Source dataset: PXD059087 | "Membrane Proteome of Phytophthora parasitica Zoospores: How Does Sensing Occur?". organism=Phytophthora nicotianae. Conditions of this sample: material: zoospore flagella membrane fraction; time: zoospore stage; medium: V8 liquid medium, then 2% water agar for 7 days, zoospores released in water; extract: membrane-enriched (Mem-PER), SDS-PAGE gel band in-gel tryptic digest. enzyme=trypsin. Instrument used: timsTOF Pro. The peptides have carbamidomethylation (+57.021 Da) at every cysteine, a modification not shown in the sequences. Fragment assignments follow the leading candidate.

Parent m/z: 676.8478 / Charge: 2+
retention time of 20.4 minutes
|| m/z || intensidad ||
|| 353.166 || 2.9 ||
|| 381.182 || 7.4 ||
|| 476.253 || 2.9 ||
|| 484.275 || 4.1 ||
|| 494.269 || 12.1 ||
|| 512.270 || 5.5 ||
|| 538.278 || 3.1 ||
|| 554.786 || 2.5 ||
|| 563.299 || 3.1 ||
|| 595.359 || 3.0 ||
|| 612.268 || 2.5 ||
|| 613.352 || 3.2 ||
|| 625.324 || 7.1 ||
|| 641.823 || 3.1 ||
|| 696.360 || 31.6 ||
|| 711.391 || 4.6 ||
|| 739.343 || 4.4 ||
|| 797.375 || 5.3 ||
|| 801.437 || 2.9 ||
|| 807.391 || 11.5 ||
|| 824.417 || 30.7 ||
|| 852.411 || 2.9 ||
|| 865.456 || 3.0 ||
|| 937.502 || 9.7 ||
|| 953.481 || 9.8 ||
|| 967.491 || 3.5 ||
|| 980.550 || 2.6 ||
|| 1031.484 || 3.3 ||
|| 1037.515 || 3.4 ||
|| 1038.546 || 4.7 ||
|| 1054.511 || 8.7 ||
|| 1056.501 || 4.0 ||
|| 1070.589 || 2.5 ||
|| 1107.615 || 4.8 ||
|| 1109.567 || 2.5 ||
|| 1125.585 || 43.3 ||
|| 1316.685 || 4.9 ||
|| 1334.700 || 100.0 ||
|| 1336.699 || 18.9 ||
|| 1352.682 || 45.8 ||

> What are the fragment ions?
625.32 → y5
696.36 → y6 +A
824.42 → y7 +Q
937.50 → y8 +L
1038.55 → y9 +T
1125.59 → y10 +S
563.30 → y10++
807.39 → y7-NH3
554.79 → y10-NH3++
512.27 → b5-NH3

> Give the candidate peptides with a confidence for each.
1. QVSTLQASYLDK | fairly high, 90%

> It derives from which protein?
Ras-related protein Rab-21 (AM588_10009689, A0A0W8DPK7), residues 37 to 48 (other genes whose proteins hold it: 2).